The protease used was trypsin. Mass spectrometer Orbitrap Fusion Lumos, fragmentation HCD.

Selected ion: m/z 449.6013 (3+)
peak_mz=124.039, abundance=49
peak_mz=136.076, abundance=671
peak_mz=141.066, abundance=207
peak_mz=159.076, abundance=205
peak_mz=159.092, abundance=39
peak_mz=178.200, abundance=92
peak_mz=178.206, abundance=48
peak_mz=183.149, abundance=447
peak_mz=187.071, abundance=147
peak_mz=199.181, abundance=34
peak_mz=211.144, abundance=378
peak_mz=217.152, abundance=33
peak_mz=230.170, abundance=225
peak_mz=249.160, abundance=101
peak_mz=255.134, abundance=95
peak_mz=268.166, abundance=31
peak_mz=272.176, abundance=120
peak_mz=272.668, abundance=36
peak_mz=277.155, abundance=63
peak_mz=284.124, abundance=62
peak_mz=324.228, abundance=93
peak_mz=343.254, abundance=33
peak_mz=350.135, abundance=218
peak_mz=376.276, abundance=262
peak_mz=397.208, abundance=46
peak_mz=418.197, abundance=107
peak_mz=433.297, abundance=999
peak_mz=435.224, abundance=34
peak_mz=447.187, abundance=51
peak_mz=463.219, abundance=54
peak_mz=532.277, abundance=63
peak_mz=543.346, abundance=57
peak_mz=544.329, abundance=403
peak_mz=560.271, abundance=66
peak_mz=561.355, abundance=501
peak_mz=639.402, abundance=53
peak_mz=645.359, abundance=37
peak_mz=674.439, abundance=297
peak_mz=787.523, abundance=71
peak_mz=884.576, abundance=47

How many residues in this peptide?
Residues: 10.

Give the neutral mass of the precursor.
First m/z − 1.00728, then × 3: 1345.782 Da.

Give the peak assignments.
y1 +K[+229.1629] 376.276, y2 +G 433.297, y2^2 217.152, y3 +Q 561.355, y4 +L 674.439, y5 +L 787.523, y6 +P 884.576, b2 +GE 187.071, b3 +Y 350.135, b4 +L 463.219, b5 +P 560.271, y3-H2O 543.346, y3-NH3 544.329, y3-NH3^2 272.668, a2 159.076, a4 435.224, a5 532.277, internal-LP-CO 183.149, internal-LP 211.144, internal-YL-CO 249.160, internal-YL 277.155, internal-LPL 324.228, Y immonium 136.076, cleaved tag 230.170

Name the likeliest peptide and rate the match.
GEYLPLLQGK[+229.1629] - 0.99

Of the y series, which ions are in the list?
y1, y2, y3, y4, y5 and y6.